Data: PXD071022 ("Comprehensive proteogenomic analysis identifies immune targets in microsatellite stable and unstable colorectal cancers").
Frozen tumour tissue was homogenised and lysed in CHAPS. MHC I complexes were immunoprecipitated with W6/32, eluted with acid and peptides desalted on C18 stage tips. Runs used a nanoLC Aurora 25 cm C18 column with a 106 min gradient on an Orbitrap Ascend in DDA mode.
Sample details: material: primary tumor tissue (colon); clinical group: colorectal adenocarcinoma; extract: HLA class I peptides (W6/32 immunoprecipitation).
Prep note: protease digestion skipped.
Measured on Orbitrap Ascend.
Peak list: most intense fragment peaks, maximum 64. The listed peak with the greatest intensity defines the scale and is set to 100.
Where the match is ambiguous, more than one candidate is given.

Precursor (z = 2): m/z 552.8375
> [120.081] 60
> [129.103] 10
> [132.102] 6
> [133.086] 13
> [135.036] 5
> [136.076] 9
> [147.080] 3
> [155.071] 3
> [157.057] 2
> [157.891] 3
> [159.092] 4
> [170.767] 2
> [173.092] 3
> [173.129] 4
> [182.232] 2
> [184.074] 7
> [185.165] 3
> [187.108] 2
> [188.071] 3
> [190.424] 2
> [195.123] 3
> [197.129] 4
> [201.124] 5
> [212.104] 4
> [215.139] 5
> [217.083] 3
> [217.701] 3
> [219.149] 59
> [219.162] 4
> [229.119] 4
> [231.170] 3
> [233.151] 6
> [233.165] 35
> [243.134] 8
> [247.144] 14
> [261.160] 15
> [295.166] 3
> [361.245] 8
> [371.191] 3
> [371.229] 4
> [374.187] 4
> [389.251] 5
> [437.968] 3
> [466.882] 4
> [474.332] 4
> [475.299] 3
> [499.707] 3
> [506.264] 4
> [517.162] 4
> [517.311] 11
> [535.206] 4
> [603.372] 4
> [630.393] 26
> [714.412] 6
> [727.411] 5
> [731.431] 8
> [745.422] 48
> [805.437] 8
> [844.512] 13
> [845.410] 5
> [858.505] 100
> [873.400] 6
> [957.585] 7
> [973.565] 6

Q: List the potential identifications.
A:
1. FLIQEIKTL | very strong

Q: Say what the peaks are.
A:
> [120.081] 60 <imm. F>
> [129.103] 10 <n/a>
> [132.102] 6 <y1>
> [133.086] 13 <n/a>
> [135.036] 5 <n/a>
> [136.076] 9 <n/a>
> [147.080] 3 <n/a>
> [155.071] 3 <n/a>
> [157.057] 2 <n/a>
> [157.891] 3 <n/a>
> [159.092] 4 <n/a>
> [170.767] 2 <n/a>
> [173.092] 3 <n/a>
> [173.129] 4 <n/a>
> [182.232] 2 <n/a>
> [184.074] 7 <n/a>
> [185.165] 3 <n/a>
> [187.108] 2 <n/a>
> [188.071] 3 <n/a>
> [190.424] 2 <n/a>
> [195.123] 3 <n/a>
> [197.129] 4 <n/a>
> [201.124] 5 <n/a>
> [212.104] 4 <n/a>
> [215.139] 5 <y2-H2O>
> [217.083] 3 <n/a>
> [217.701] 3 <n/a>
> [219.149] 59 <n/a>
> [219.162] 4 <n/a>
> [229.119] 4 <n/a>
> [231.170] 3 <n/a>
> [233.151] 6 <y2>
> [233.165] 35 <a2>
> [243.134] 8 <n/a>
> [247.144] 14 <n/a>
> [261.160] 15 <b2>
> [295.166] 3 <n/a>
> [361.245] 8 <y3>
> [371.191] 3 <IQE internal>
> [371.229] 4 <EIK internal>
> [374.187] 4 <n/a>
> [389.251] 5 <n/a>
> [437.968] 3 <n/a>
> [466.882] 4 <n/a>
> [474.332] 4 <y4>
> [475.299] 3 <n/a>
> [499.707] 3 <n/a>
> [506.264] 4 <n/a>
> [517.162] 4 <n/a>
> [517.311] 11 <n/a>
> [535.206] 4 <n/a>
> [603.372] 4 <y5>
> [630.393] 26 <n/a>
> [714.412] 6 <y6-NH3>
> [727.411] 5 <b6-NH3>
> [731.431] 8 <y6>
> [745.422] 48 <n/a>
> [805.437] 8 <n/a>
> [844.512] 13 <y7>
> [845.410] 5 <n/a>
> [858.505] 100 <n/a>
> [873.400] 6 <n/a>
> [957.585] 7 <y8>
> [973.565] 6 <b8>
Likely interfering peptide: FVIDLQTRL/2 at m/z 552.82, with 247.144 b2, 389.251 y3, 517.311 y4, 630.393 y5, 745.422 y6, 858.505 y7